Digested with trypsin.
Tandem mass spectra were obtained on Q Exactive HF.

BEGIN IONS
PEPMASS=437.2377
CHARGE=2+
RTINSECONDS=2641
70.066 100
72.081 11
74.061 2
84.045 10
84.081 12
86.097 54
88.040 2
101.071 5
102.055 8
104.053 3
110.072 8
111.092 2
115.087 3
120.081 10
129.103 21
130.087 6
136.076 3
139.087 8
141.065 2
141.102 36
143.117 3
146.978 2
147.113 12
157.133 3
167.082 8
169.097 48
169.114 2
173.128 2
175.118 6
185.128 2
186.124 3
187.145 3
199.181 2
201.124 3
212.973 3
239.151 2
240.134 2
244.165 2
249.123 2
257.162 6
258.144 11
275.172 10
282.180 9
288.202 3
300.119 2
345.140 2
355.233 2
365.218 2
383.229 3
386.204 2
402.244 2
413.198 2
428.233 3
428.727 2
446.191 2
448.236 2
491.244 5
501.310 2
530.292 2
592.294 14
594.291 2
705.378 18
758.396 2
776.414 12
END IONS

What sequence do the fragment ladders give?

Precursor neutral mass is 872.461 Da (m/z 437.2377, charge state 2+).

The y-ion series, read from the C-terminus, with a start of 19.018 (water plus a proton):
y1 147.113: +128.095 = K
y2 275.172: +128.059 = Q
y4 491.244: +216.072 = possibly D + T, or E + S (order not shown)
y5 592.294: +101.050 = T
y6 705.378: +113.084 = L/I
y7 776.414: +71.036 = A
MH+ exceeds the last y ion by 97.05, corresponding to P

Series: b; read from: N-terminus; start: a proton (1.007):
b2 169.097: +168.090 = possibly A + P (order not shown)
b3 282.180: +113.083 = L/I
b4 383.229: +101.049 = T

Partial sequence: PALT[216.072 Da]QK. L is written for L/I.

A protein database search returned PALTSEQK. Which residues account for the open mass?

216.072: SE, 216.075 by calculation
Its calculated mass is 872.460 Da, and the precursor gives 872.461.

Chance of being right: 99%
Fragment assignments:
| m/z | ion |
|---|---|
| 147.113 | y1 |
| 275.172 | y2 |
| 491.244 | y4 |
| 592.294 | y5 |
| 705.378 | y6 |
| 776.414 | y7 |
| 169.097 | b2 |
| 282.180 | b3 |
| 383.229 | b4 |
| 129.103 | y1-H2O |
| 130.087 | y1-NH3 |
| 257.162 | y2-H2O |
| 258.144 | y2-NH3 |
| 386.204 | y3-H2O |
| 365.218 | b4-H2O |
| 141.102 | a2 |
| 355.233 | a4 |
| 428.233 | precursor-H2O^2 |
| 428.727 | precursor-NH3^2 |
| 157.133 | int(AL-CO) |
| 185.128 | int(AL) |
| 345.140 | int(SEQ) |
| 446.191 | int(TSEQ) |
| 70.066 | P immonium |
| 74.061 | T immonium |
| 84.045 | E-H2O immonium |
| 84.081 | K-NH3 immonium |
| 86.097 | L/I immonium |
| 101.071 | Q immonium |
| 102.055 | E immonium |